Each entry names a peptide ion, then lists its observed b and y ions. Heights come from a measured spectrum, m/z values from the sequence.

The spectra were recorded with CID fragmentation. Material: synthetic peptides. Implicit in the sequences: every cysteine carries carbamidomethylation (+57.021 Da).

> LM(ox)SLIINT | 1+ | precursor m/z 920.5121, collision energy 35
261.13|0.02 [b2],347.19|0.02 [y3],
348.16|0.09 [b3],460.28|0.05 [y4],
461.24|0.27 [b4],573.36|0.03 [y5],
574.33|0.91 [b5],660.39|0.09 [y6],
687.41|1.00 [b6],801.45|0.76 [b7]

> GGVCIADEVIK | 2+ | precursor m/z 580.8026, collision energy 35
214.12|0.06 [b3],260.20|0.09 [y2],
359.27|0.06 [y3],374.15|0.16 [b4],
474.25|0.73 [y8^2+],487.23|0.39 [b5],
488.31|0.18 [y4],523.78|0.18 [y9^2+],
552.29|0.34 [y10^2+],558.27|0.24 [b6],
603.33|0.30 [y5],673.30|0.06 [b7],
674.37|1.00 [y6],787.46|0.50 [y7],
802.34|0.05 [b8],901.41|0.14 [b9],
947.49|0.39 [y8],1014.49|0.34 [b10]

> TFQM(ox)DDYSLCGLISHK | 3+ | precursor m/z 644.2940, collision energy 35
249.12|0.09 [b2],371.20|0.04 [y3],
377.18|0.01 [b3],407.72|0.03 [y7^2+],
464.26|0.02 [y8^2+],484.29|0.04 [y4],
507.77|0.06 [y9^2+],524.22|0.03 [b4],
589.31|0.08 [y10^2+],597.37|0.01 [y5],
654.39|0.05 [y6],704.33|0.14 [y12^2+],
754.27|0.02 [b6],777.85|0.39 [y13^2+],
814.42|0.08 [y7],841.88|1.00 [y14^2+],
892.88|0.01 [b15^2+],915.41|0.03 [y15^2+],
917.33|0.02 [b7],927.51|0.01 [y8],
1004.37|0.02 [b8],1177.60|0.01 [y10]

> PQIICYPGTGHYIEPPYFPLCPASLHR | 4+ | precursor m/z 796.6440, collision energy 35
280.81|0.01 [y7^3+],312.18|0.02 [y2],
339.20|0.03 [b3],340.70|0.05 [y6^2+],
420.71|0.07 [y7^2+],425.26|0.03 [y3],
452.29|0.03 [b4],477.25|0.03 [y8^2+],
486.58|0.01 [y12^3+],512.29|0.05 [y4],
518.93|0.02 [y13^3+],525.78|0.30 [y9^2+],
583.33|0.05 [y5],599.31|0.18 [y10^2+],
612.32|0.06 [b5],654.00|0.04 [y16^3+],
680.38|0.63 [y6],694.33|0.10 [b12^2+],
699.68|0.04 [y17^3+],718.69|0.02 [y18^3+],
729.37|0.06 [y12^2+],750.87|0.11 [b13^2+],
752.37|0.04 [y19^3+],771.38|0.03 [y20^3+],
775.38|0.12 [b6],777.90|0.25 [y13^2+],
803.73|0.01 [y21^3+],815.39|0.23 [b14^2+],
840.41|0.27 [y7],842.42|0.10 [y14^2+],
858.09|0.10 [y22^3+],863.92|0.17 [b15^2+],
872.43|0.04 [b7],898.96|0.08 [y15^2+],
911.43|0.10 [y23^3+],912.44|0.04 [b16^2+],
929.45|0.03 [b8],949.12|0.20 [y24^3+],
953.50|0.17 [y8],980.49|0.11 [y16^2+],
986.82|0.28 [y25^3+],993.97|0.67 [b17^2+],
1003.82|0.07 [b26^3+],1029.51|0.02 [y26^3+],
1030.50|0.03 [b9],1049.02|0.01 [y17^2+],
1050.55|0.39 [y9],1067.51|1.00 [b18^2+],
1077.53|0.03 [y18^2+],1087.52|0.02 [b10],
1116.04|0.09 [b19^2+],1172.58|0.11 [b20^2+],
1197.62|0.03 [y10],1205.09|0.06 [y21^2+],
1252.59|0.03 [b21^2+],1286.63|0.02 [y22^2+],
1360.68|0.02 [y11],1366.64|0.02 [y23^2+],
1500.73|0.01 [b13],1629.77|0.04 [b14]

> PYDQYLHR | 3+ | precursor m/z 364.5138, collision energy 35
156.59|0.04 [y2^2+],175.12|0.11 [y1],
213.13|0.07 [y3^2+],261.12|0.08 [b2],
294.67|0.10 [y4^2+],312.18|0.67 [y2],
358.70|1.00 [y5^2+],376.15|0.14 [b3],
416.21|0.44 [y6^2+],425.26|0.37 [y3],
459.21|0.06 [b7^2+],497.74|0.45 [y7^2+],
504.21|0.27 [b4],588.33|0.07 [y4],
667.27|0.22 [b5],716.38|0.01 [y5],
780.36|0.01 [b6]

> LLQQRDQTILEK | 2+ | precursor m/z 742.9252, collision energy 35
227.18|0.04 [b2],276.16|0.16 [y2],
355.23|0.09 [b3],389.24|0.40 [y3],
423.73|0.01 [y7^2+],441.74|0.03 [b7^2+],
483.29|0.28 [b4],492.27|0.15 [b8^2+],
501.78|0.06 [y8^2+],502.32|0.10 [y4],
548.81|0.18 [b9^2+],565.81|0.03 [y9^2+],
603.37|0.13 [y5],605.35|0.13 [b10^2+],
629.84|0.29 [y10^2+],639.39|0.13 [b5],
669.87|0.13 [b11^2+],686.38|0.15 [y11^2+],
731.43|0.18 [y6],754.42|0.44 [b6],
846.46|0.09 [y7],882.48|0.22 [b7],
983.53|0.35 [b8],1002.56|0.06 [y8],
1096.61|1.00 [b9],1130.62|0.06 [y9],
1209.69|0.87 [b10],1258.68|0.03 [y10],
1338.74|0.66 [b11]

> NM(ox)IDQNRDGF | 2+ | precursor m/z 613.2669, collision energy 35
223.11|0.04 [y2],262.09|0.50 [b2],
338.13|0.06 [y3],375.17|0.22 [b3],
426.19|0.02 [y7^2+],444.70|0.06 [b7^2+],
482.73|0.03 [y8^2+],490.20|0.20 [b4],
494.24|0.20 [y4],502.22|0.28 [b8^2+],
530.73|0.17 [b9^2+],556.25|0.16 [y9^2+],
608.28|0.06 [y5],732.30|0.07 [b6],
736.34|0.31 [y6],851.36|0.98 [y7],
888.40|0.16 [b7],964.45|1.00 [y8],
1003.43|0.04 [b8],1060.45|0.03 [b9]